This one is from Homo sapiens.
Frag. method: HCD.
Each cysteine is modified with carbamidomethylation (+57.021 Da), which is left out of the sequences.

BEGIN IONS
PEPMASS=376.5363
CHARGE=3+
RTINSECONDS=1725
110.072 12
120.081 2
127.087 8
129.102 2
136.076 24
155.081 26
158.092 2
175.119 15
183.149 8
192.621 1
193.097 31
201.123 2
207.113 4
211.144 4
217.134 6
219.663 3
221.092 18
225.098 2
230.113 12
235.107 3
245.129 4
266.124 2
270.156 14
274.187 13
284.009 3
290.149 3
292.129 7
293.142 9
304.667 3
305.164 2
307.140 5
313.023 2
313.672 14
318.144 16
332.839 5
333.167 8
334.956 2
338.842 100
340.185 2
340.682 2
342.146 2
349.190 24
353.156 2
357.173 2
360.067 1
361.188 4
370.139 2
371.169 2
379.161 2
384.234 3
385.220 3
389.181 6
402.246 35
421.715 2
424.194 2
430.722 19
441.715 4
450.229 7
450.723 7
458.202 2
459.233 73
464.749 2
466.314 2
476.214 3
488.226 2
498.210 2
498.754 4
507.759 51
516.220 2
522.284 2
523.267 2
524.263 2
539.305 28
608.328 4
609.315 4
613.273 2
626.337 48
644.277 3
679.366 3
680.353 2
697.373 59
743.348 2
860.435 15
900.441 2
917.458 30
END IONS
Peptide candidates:
  LPGYASHQVGV (fairly confident, 90%)
Calculated mass: 1126.5771 Da | Share of listed intensity explained: 68% | Backbone bonds with an ion: 7 of 10 | Protein: Nucleoside diphosphate-linked moiety X motif 6 (NUDT6, P53370) | Protein positions: 136-146 | Precursor neutral mass: 1126.587 Da | Residues whose order the peaks leave open: Q8-V11
Ion assignments:
* 402.246 = y4
* 539.305 = y5
* 270.156 = y5++
* 626.337 = y6
* 313.672 = y6++
* 697.373 = y7
* 349.190 = y7++
* 860.435 = y8
* 430.722 = y8++
* 917.458 = y9
* 459.233 = y9++
* 507.759 = y10++
* 338.842 = y10+++
* 211.144 = b2
* 608.328 = y6-H2O
* 609.315 = y6-NH3
* 304.667 = y6-H2O++
* 679.366 = y7-H2O
* 680.353 = y7-NH3
* 340.185 = y7-H2O++
* 421.715 = y8-H2O++
* 900.441 = y9-NH3
* 450.229 = y9-H2O++
* 450.723 = y9-NH3++
* 498.754 = y10-H2O++
* 183.149 = a2
* 110.072 = Imm-H
* 136.076 = Imm-Y